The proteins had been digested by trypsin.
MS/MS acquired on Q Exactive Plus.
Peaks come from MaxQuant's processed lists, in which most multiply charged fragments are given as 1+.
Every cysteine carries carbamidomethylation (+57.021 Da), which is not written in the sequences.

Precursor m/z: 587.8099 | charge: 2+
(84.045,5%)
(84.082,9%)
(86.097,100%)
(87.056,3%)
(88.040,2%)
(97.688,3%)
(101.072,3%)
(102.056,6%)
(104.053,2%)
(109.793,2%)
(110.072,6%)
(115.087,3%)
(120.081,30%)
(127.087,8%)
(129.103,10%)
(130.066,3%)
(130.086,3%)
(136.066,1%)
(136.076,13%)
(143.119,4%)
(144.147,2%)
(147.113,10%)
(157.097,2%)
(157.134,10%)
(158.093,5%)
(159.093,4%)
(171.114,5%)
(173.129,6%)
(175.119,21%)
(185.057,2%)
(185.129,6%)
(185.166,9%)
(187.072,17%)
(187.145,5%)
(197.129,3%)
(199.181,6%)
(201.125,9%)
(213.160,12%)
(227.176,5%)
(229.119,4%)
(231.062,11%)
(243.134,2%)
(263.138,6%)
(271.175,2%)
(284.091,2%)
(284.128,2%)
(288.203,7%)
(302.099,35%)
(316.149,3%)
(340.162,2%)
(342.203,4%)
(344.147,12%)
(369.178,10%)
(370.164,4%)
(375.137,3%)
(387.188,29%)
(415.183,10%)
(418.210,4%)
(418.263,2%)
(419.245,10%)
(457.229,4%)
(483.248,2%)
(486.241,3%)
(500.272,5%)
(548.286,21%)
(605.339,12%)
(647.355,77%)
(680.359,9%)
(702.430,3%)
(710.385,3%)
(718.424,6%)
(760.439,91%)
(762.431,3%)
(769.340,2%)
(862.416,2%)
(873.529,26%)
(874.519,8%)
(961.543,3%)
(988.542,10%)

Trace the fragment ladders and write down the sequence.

The precursor at m/z 587.8099, charge 2+, has a neutral mass of 1173.605 Da.

y fragments, read from the C-terminus, starting with one water and one proton (19.018):
y1 175.119: +156.101 = R
y2 288.203: +113.084 = L/I
y3 419.245: +131.042 = M
y4 548.286: +129.041 = E
y5 647.355: +99.069 = V
y6 760.439: +113.084 = L/I
y7 873.529: +113.090 = L/I
y8 988.542: +115.013 = D
From the final y ion to the full peptide (MH+): 186.07 = perhaps W, or A + D, or E + G (order unknown)

b ladder as read from the N-terminus, with a proton (1.007) as the base:
b 187.072: +186.065 = perhaps W, or A + D, or E + G (order unknown)
b 302.099: +115.027 = D
b 415.183: +113.084 = L/I

These singly charged ions give only part of the sequence: {186.065}DLLVEMLR. L is written for L/I.

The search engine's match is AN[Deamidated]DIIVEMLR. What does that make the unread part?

Gap 186.065 -> AN[Deamidated] (186.064)
Peptide mass: 1173.606 Da (calculated).

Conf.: very high
Interpreted peaks:
84.045  immonium E-H2O
86.097  immonium L/I
88.040  immonium D
102.056  immonium E
104.053  immonium M
158.093  y1-NH3
175.119  y1
185.166  internal IV-CO
187.072  b2
199.181  internal II-CO
201.125  internal DI-CO
213.160  internal IV
227.176  internal II
229.119  internal DI
231.062  internal N[Deamidated]D
271.175  y2-NH3
284.091  b3-H2O
288.203  y2
302.099  b3
342.203  internal DII
344.147  internal N[Deamidated]DI
387.188  a4
415.183  b4
419.245  y3
457.229  internal N[Deamidated]DII
548.286  y4
647.355  y5
760.439  y6
873.529  y7
988.542  y8